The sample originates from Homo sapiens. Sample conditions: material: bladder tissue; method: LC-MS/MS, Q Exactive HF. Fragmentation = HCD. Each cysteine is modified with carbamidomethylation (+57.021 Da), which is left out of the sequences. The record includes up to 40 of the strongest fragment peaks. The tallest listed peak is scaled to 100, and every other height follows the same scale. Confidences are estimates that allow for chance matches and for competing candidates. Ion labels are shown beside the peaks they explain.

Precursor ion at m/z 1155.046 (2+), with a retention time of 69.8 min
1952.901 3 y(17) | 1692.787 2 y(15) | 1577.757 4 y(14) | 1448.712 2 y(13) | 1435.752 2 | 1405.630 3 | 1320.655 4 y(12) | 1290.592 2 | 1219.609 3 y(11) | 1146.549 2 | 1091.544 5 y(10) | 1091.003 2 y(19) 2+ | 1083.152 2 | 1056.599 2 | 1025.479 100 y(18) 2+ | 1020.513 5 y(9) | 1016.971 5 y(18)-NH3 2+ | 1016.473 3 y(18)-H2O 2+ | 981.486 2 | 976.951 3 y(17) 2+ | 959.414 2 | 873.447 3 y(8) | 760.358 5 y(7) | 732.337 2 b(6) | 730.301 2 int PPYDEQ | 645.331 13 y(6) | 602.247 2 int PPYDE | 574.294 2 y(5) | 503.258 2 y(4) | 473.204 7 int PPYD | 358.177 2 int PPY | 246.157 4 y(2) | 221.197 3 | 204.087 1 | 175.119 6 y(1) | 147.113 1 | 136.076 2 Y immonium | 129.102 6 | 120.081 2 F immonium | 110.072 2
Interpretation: KMPPYDEQTQAFIDAAQEAR
Est. probability: 0.99
Mods: none | Elemental formula: C100H153N27O34S | Cleavages seen: 17 of 19 | From protein: Glucosidase 2 subunit beta (PRKCSH, P14314) | Protein positions: 355-374 | Taxon: Homo sapiens | Neutral mass: 2308.077 Da